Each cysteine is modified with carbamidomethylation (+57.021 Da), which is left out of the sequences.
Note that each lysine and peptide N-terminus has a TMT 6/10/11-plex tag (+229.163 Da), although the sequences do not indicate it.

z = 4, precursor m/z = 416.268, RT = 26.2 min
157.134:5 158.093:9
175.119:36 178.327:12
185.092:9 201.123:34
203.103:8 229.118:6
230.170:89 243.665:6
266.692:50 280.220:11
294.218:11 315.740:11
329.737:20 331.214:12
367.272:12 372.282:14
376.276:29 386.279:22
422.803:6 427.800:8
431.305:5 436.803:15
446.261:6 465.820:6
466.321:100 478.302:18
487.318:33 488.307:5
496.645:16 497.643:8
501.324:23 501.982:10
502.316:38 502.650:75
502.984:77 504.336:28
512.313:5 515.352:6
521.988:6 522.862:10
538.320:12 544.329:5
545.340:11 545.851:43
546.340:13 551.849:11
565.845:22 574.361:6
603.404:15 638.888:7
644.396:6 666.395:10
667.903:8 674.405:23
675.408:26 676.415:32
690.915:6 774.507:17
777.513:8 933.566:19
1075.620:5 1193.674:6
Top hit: KALTEEKR
Chance of being right: 99%
Chemical formula: C65[13C]12H135N16[15N]3O20 | Share of listed intensity explained: 28% | Bonds covered: 7 of 7 | Protein: Inositol monophosphatase 2 (IMPA2, O14732) | Residues: 36-43 | Observed mass: 1661.043 Da
Interpreted peaks:
157.134:5[?] 158.093:9[y1-NH3]
175.119:36[y1] 178.327:12[?]
185.092:9[?] 201.123:34[?]
203.103:8[?] 229.118:6[?]
230.170:89[whole tag] 243.665:6[?]
266.692:50[y2++] 280.220:11[?]
294.218:11[b1++] 315.740:11[?]
329.737:20[b2++] 331.214:12[y3++]
367.272:12[?] 372.282:14[?]
376.276:29[?] 386.279:22[b3++]
422.803:6[?] 427.800:8[b4-H2O++]
431.305:5[?] 436.803:15[b4++]
446.261:6[y5++] 465.820:6[?]
466.321:100[?] 478.302:18[?]
487.318:33[?] 488.307:5[?]
496.645:16[?] 497.643:8[?]
501.324:23[b5++] 501.982:10[?]
502.316:38[?] 502.650:75[?]
502.984:77[?] 504.336:28[?]
512.313:5[?] 515.352:6[y2-NH3]
521.988:6[?] 522.862:10[?]
538.320:12[y7++] 544.329:5[?]
545.340:11[?] 545.851:43[?]
546.340:13[?] 551.849:11[?]
565.845:22[b6++] 574.361:6[?]
603.404:15[?] 638.888:7[?]
644.396:6[y3-NH3] 666.395:10[?]
667.903:8[?] 674.405:23[?]
675.408:26[?] 676.415:32[?]
690.915:6[?] 774.507:17[?]
777.513:8[?] 933.566:19[?]
1075.620:5[?] 1193.674:6[?]

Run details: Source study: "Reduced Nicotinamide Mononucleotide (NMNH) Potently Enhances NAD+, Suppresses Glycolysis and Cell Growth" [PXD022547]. The sample derives from Homo sapiens. Conditions of this sample: material: cultured cells. The peptides come from proteins digested with trypsin. Instrument: Orbitrap Fusion Lumos (fragmentation by HCD).